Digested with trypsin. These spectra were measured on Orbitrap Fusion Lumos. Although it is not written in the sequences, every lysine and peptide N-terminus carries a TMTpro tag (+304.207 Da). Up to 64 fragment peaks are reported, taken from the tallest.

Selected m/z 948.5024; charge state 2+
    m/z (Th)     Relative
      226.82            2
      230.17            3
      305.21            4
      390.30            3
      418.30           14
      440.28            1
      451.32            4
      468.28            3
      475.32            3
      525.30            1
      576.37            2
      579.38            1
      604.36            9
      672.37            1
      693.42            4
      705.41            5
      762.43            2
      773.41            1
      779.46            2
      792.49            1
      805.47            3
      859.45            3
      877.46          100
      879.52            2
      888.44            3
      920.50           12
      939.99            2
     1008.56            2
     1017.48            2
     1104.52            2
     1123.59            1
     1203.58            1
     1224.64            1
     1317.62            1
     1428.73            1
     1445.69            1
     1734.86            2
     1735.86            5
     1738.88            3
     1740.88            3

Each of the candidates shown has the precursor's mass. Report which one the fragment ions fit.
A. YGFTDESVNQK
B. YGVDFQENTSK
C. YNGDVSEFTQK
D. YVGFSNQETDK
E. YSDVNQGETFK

The answer is A.

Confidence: secure
Marked peaks: 451.32 y1+; 579.38 y2+; 693.42 y3+; 792.49 y4+; 879.52 y5+; 1008.56 y6+; 1123.59 y7+; 1224.64 y8+; 1428.73 y10+; 468.28 b1+; 525.30 b2+; 672.37 b3+; 773.41 b4+; 888.44 b5+; 1017.48 b6+; 1104.52 b7+; 1203.58 b8+; 1317.62 b9+; 1445.69 b10+; 440.28 a1+; 939.99 precursor-NH3++; 305.21 tag ion